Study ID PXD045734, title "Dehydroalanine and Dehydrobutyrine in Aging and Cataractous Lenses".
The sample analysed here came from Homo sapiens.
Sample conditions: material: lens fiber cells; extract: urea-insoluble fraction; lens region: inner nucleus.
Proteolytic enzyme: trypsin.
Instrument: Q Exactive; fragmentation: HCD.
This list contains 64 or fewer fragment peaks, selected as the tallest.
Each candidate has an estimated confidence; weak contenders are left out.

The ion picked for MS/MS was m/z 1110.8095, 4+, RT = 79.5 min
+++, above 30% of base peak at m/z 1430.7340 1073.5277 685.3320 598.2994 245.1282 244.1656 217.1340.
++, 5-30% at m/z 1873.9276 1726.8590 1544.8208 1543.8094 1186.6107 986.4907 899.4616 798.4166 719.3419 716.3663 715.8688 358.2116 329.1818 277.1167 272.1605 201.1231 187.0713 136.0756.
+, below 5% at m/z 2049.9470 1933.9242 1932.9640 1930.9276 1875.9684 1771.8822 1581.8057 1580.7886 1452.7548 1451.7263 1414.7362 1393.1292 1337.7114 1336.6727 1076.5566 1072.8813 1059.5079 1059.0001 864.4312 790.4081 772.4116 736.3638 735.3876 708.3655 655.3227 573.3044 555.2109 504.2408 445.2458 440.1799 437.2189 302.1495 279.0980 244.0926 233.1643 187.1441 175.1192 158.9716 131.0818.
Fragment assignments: 175.1192: y1 +R, 598.2994: y4 +PYY, 685.3320: y5 +S, 798.4166: y6 +I, 899.4616: y7 +T, 986.4907: y8 +S, 1073.5277: y9 +S, 1186.6107: y10 +L, 1430.7340: y12 +PF, 715.8688: y12^2+, 1543.8094: y13 +L, 772.4116: y13^2+, 272.1605: b2 +(cam)-TL, 329.1818: b3 +G, 573.3044: b5 +PF, 736.3638: b6 +Y, 1076.5566: b9 +PSR, 1451.7263: b12 +LFD, 1726.8590: b14 +QF, 1873.9276: b15 +F, 1059.0001: b18^2+ +GEG, 131.0818: a1, 244.1656: a2, 187.0713: internal-GE, 201.1231: internal-LS, 217.1340: internal-PF-28, 244.0926: internal-DQ, 245.1282: internal-PF, 277.1167: internal-FE, 279.0980: internal-YD, 302.1495: internal-GPF, 358.2116: internal-LPF, 440.1799: internal-FEY, 445.2458: internal-PFLS, 555.2109: internal-FEYD, 136.0756: immonium Y, 716.3663: y12^2+ M+1, 1059.5079: b18^2+ M+1, 1544.8208: y13 M+1
Proposed peptide: (cam)-TLGPFYPSRLFDQFFGEGLFEYDLLPFLSSTISPYYR - 55%